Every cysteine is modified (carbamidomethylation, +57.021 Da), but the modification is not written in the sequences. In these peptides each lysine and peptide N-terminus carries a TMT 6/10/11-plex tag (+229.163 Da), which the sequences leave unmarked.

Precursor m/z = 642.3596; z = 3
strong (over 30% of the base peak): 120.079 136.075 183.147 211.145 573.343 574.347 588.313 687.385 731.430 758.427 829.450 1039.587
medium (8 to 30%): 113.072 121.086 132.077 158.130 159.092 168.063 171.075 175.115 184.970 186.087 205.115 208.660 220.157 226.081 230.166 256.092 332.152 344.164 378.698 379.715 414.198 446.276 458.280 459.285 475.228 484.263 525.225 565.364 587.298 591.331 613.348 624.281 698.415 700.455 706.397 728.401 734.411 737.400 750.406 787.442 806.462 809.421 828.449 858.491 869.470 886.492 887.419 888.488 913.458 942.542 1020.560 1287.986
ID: TIENAQPILQIDNAR - very high, 99%
Modified residues: only the fixed ones
Chemical formula: C80[13C]4H142N23[15N]O27
Mass error: -0.6 ppm
Backbone bonds with an ion: 8 of 14
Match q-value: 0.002
Precursor neutral mass: 1924.057 Da
Residues whose order the peaks leave open: T1-E3, L9-Q10, D12-R15
Fragment matches: 1039.587 = y9; 687.385 = b4; 829.450 = y7; 758.427 = b5; 573.343 = b3; 588.313 = y5; 886.492 = b6; 475.228 = y4; 942.542 = y8; 869.470 = b6-17; 858.491 = a6; 414.198 = internal-IDNA

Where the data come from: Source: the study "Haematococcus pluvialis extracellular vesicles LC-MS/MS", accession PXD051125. Sample details: organism: Haematococcus pluvialis; material: extracellular vesicles from culture medium; treatment: high light (350 µmol/m2/s) and sodium acetate (45 mM) stress; extract: exosome protein extraction kit, tryptic peptides; method: TMT labelling, HPLC fractionation, LC-MS/MS. Peptides were generated by digestion with trypsin.